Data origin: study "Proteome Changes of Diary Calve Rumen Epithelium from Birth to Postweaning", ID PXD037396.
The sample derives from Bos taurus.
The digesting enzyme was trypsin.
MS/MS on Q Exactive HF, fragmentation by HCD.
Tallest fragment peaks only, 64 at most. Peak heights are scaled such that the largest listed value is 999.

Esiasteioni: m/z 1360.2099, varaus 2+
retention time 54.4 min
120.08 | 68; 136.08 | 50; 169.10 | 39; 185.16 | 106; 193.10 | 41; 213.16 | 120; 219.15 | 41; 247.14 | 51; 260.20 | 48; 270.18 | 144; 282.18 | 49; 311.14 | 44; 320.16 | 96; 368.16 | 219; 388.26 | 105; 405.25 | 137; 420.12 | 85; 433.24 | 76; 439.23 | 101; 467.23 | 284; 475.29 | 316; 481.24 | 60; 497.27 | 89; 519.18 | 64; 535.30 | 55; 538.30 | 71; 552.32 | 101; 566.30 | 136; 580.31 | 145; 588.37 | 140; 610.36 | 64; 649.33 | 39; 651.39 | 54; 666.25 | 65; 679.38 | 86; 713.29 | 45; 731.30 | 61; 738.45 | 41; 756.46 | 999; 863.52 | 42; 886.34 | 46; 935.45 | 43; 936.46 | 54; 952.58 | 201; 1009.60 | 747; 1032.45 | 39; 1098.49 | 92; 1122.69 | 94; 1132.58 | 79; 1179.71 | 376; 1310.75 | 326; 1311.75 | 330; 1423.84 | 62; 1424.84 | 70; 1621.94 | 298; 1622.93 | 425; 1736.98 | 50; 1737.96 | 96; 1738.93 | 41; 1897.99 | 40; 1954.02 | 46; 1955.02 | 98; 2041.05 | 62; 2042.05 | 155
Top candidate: IVGYFVSGC(+57.02)DPTIMGIGPVPAISGALK, firm
PTMs: carbamidomethylation on C9
Formula: C124H199N29O35S2
Matched intensity: 83%
Cleavages seen: 19 of 26
Taxon: Bos taurus
Observed mass: 2718.405 Da
Order not shown by the fragments: I1-V2, G8-C9, P11-T12, P18-V19, P20-A21, G24-A25, L26-K27
Fragment matches:
756.46,y8
1009.60,y11
1622.93,y17 iso1
1179.71,y13
1311.75,y14 iso1
1310.75,y14
475.29,y5
1621.94,y17
467.23,VGYF internal
368.16,GYF internal
952.58,y10
580.31,b5
270.18,b3
588.37,y6
405.25,a4
213.16,b2
185.16,a2
388.26,y4
552.32,a5
1955.02,y20 iso1
320.16,VGY internal
1122.69,y12
1098.49,b10
497.27,PAISGA internal
679.38,b6
420.12,SGC(+57.02)D internal
433.24,b4
1424.84,y15 iso1
120.08,imm F
1423.84,y15
2041.05,y21
651.39,a6
247.14,FV internal
136.08,imm Y
1736.98,y18
282.18,PAI internal
260.20,y2
1954.02,y20
311.14,YF internal
738.45,y8-H2O
219.15,FV-CO internal
169.10,PA internal